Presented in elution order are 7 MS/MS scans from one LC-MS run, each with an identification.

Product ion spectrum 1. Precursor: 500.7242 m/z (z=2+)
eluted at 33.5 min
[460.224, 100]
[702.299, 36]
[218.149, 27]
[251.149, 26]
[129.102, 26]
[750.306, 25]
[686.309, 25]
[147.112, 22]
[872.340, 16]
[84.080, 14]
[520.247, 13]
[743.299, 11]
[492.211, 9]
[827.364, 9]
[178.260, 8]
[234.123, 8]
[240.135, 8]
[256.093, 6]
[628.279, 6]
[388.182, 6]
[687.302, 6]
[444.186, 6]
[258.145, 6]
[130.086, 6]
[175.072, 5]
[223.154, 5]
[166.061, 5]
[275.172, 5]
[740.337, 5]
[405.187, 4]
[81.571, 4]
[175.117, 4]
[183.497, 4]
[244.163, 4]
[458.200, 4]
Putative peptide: KEDYGSC[+71.0371]K
Confidence: 90%
Labelled peaks: [(84.080, "imm(K-NH3)"), (129.102, "y1-H2O"), (130.086, "y1-NH3"), (147.112, "y1"), (240.135, "b2-H2O"), (258.145, "b2"), (492.211, "parent-NH3(2+)"), (628.279, "y5"), (743.299, "y6"), (872.340, "y7")]

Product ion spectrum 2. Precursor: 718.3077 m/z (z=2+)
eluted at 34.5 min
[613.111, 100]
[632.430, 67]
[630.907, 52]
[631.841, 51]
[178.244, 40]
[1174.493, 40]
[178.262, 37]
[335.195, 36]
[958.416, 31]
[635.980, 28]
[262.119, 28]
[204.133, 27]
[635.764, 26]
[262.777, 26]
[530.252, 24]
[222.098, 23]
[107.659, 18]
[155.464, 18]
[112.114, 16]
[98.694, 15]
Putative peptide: FNSEENHQDTSK
Confidence: 90%
Chemical formula: C58H86N18O25
Labelled peaks: [(262.119, "b2"), (335.195, "y3"), (635.764, "y11-H2O(2+)"), (958.416, "y8"), (1174.493, "y10")]

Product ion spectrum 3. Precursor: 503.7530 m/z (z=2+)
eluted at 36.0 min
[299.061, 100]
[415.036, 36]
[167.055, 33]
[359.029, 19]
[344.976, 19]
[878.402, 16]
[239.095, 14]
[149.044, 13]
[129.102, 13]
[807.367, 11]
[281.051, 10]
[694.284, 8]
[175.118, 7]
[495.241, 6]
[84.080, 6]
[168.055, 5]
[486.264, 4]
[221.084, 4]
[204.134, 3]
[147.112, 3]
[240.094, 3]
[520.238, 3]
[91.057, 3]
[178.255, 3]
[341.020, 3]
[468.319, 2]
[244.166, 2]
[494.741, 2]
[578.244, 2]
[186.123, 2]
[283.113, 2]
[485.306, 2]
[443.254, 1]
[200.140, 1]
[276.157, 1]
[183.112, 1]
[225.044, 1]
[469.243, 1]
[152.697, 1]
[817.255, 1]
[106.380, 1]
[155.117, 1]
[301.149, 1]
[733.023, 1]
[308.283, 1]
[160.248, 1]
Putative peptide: KALC[+71.0371]ESER
Confidence: 90%
Labelled peaks: [(84.080, "imm(K-NH3)"), (175.118, "y1"), (183.112, "b2-NH3"), (200.140, "b2"), (495.241, "parent-NH3(2+)"), (520.238, "y4"), (694.284, "y5"), (807.367, "y6"), (878.402, "y7")]

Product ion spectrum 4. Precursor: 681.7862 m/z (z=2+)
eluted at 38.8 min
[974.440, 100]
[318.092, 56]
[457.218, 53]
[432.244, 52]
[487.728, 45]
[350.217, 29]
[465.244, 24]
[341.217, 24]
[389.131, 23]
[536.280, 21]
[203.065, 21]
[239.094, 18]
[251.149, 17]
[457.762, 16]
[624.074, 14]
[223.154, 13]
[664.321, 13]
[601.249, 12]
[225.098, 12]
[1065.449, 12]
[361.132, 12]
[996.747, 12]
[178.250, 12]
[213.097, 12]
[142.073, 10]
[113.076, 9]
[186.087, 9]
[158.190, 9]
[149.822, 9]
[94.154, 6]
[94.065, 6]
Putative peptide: SDDAPEEQNTEK
Confidence: 90%
Chemical formula: C53H83N15O27
Labelled peaks: [(203.065, "b2"), (318.092, "b3"), (361.132, "a4"), (389.131, "b4"), (487.728, "y8(2+)"), (974.440, "y8")]

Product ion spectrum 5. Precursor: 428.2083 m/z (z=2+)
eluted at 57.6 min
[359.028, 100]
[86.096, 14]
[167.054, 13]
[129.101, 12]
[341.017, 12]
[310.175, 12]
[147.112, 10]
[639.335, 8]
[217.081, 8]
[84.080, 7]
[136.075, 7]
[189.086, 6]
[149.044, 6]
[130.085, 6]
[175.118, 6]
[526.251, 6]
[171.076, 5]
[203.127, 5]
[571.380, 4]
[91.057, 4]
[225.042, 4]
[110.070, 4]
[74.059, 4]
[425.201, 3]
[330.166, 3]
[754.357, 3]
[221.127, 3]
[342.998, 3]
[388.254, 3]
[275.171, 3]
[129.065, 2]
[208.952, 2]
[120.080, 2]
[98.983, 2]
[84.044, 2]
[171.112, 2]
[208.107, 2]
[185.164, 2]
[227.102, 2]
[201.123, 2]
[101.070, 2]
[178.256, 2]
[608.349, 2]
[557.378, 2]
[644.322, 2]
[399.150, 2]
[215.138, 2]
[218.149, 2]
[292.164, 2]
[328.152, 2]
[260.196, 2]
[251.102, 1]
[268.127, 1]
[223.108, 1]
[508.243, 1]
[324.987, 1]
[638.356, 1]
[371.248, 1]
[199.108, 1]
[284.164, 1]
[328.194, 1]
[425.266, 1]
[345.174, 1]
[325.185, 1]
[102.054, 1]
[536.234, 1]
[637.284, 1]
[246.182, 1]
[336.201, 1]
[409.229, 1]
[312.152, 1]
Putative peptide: TDITDYK
Confidence: 99%
Chemical formula: C37H58N8O15
Labelled peaks: [(74.059, "a1"), (84.080, "imm(K-NH3)"), (86.096, "imm(L/I)"), (129.101, "y1-H2O"), (130.085, "y1-NH3"), (136.075, "imm(Y)"), (147.112, "y1"), (189.086, "a2"), (217.081, "b2"), (292.164, "y2-H2O"), (310.175, "y2"), (312.152, "b3-H2O"), (330.166, "b3"), (425.201, "y3"), (508.243, "y4-H2O"), (526.251, "y4"), (639.335, "y5"), (754.357, "y6")]

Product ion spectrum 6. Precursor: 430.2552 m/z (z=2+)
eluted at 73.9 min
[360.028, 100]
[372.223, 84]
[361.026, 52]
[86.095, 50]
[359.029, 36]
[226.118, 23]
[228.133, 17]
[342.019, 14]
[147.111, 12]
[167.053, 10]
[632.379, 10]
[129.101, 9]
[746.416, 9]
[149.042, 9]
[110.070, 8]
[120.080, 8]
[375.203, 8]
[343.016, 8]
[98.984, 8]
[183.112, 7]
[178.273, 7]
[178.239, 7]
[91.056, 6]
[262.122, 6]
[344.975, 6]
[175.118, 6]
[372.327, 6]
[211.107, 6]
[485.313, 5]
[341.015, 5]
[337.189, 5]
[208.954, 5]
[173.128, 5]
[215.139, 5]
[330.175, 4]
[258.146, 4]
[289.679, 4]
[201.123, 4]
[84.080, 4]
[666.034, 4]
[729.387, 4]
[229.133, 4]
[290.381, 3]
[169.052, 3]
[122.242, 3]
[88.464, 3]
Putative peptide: INFIPQK
Confidence: 98%
Chemical formula: C41H66N10O10
Labelled peaks: [(84.080, "imm(K-NH3)"), (86.095, "imm(L/I)"), (120.080, "imm(F)"), (129.101, "y1-H2O"), (147.111, "y1"), (211.107, "b2-NH3"), (228.133, "b2"), (258.146, "y2-NH3"), (372.223, "y3"), (375.203, "b3"), (485.313, "y4"), (632.379, "y5"), (729.387, "y6-NH3"), (746.416, "y6")]

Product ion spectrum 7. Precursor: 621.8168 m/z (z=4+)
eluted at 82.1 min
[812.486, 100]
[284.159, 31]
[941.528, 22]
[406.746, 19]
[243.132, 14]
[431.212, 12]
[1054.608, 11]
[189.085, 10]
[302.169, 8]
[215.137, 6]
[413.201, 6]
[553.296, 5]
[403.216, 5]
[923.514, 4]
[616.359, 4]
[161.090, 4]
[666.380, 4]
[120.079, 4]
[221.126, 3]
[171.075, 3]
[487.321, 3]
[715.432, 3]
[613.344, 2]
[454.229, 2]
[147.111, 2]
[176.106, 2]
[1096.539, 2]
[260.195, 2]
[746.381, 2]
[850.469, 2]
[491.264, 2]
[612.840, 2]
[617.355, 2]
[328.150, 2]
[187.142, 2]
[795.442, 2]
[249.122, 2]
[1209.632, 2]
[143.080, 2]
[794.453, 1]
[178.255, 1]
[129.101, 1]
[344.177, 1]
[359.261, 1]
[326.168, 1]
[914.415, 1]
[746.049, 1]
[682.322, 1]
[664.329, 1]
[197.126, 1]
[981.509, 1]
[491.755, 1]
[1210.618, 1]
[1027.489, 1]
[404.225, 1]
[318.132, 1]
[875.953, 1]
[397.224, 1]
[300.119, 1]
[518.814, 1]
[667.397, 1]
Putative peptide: FTDAGDKPTTQIIDMGPHEIGIK
Confidence: 90%
Chemical formula: C109H174N28O36S
Labelled peaks: [(120.079, "imm(F)"), (129.101, "y1-H2O"), (147.111, "y1"), (221.126, "a2"), (249.122, "b2"), (260.195, "y2"), (284.159, "y8(3+)"), (397.224, "y7(2+)"), (491.264, "y9(2+)"), (746.049, "y21(3+)"), (746.381, "y21(3+) M+1"), (850.469, "y8"), (981.509, "y9"), (1096.539, "y10"), (1209.632, "y11")]

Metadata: Recorded for this sample: organism: Saccharomyces cerevisiae. Digestion enzyme: trypsin. Fragmentation mode: HCD.